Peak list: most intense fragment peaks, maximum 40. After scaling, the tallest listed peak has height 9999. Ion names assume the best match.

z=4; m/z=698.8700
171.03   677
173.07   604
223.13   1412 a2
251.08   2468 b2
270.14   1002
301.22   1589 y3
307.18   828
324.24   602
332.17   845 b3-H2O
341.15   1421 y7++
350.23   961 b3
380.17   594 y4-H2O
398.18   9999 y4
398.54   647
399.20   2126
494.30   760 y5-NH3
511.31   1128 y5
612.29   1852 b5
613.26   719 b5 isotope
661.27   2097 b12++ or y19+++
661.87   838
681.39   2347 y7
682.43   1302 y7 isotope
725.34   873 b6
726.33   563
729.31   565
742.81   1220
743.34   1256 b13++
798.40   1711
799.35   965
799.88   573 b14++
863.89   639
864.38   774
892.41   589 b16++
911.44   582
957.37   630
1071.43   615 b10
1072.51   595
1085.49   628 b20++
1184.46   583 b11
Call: HLVFDLSGSDLHYLEGQSIGIIPPGK (confident, 99%)
PTMs: none
Formula: C128H198N32O38
Calculated monoisotopic mass: 2791.4545 Da
Mass error: -1.3 ppm
Explained intensity: 69%
Bonds covered: 14 of 25
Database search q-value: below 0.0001
Protein: Ferredoxin--NADP reductase (Tery_3658, Q10YF4)
Organism: Trichodesmium erythraeum
Stretches of unproven order: H1-L2, F4-D5, S7-D10, H12-Y13, E15-G16, Q17-I19, P24-K26

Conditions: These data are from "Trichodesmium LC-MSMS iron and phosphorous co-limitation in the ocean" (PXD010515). The sample was obtained from Trichodesmium erythraeum IMS101. Recorded for this sample: strain: IMS101. The sample was digested using trypsin. Measured on Orbitrap Fusion. MS2 resolution: low (0.5 m/z tolerance).